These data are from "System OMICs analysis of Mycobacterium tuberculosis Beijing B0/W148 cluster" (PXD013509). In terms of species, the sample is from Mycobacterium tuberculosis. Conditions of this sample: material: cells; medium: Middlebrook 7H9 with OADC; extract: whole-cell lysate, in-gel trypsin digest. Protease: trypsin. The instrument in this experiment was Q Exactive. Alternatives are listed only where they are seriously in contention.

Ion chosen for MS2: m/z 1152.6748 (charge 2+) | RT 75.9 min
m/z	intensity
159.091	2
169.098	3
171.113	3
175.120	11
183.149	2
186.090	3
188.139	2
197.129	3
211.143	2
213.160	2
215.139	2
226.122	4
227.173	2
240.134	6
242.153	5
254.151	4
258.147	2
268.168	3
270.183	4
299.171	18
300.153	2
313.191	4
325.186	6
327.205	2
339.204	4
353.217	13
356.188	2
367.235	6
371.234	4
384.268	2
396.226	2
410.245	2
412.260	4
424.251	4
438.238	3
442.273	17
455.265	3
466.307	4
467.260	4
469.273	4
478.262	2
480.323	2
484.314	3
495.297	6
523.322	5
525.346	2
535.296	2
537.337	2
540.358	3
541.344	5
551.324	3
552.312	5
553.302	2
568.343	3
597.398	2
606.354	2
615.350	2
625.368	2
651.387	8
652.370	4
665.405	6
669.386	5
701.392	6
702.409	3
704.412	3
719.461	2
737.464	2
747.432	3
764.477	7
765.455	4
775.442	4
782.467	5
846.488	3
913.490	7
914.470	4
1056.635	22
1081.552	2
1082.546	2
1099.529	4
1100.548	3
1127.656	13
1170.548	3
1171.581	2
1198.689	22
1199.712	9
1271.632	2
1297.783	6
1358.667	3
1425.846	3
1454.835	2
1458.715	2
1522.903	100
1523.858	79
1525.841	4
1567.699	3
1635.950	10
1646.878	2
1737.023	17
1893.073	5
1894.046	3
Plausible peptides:
1. LGQLGVTLPQVAAPLAAYVPAVR	99%
Calculated mass: 2303.3365 Da
Precursor mass error: -0.6 ppm
Intensity explained: 58%
Backbone bonds with an ion: 18 of 22
Observed mass: 2303.335 Da
Order not shown by the fragments: L1-G2, P14-L15, P20-V22
Identified fragments: 175.120 is y(1), 442.273 is y(4), 541.344 is y(5), 704.412 is y(6), 775.442 is y(7), 846.488 is y(8), 1056.635 is y(10), 1127.656 is y(11), 1198.689 is y(12), 1297.783 is y(13), 1425.846 is y(14), 1522.903 is y(15), 1635.950 is y(16), 1737.023 is y(17), 1893.073 is y(19), 171.113 is b(2), 299.171 is b(3), 412.260 is b(4), 469.273 is b(5), 568.343 is b(6), 669.386 is b(7), 782.467 is b(8), 551.324 is b(6)-NH3, 651.387 is b(7)-H2O, 652.370 is b(7)-NH3, 764.477 is b(8)-H2O, 765.455 is b(8)-NH3, 169.098 is int AP, 183.149 is int LP-CO, 197.129 is int VP, 211.143 is int LP, 215.139 is int TL, 240.134 is int AAP, 270.183 is int LGV, 325.186 is int PQV, 339.204 is int LPQ, 353.217 is int AAPL, 367.235 is int VPAV, 396.226 is int PQVA, 467.260 is int PQVAA, 615.350 is int PLAAYV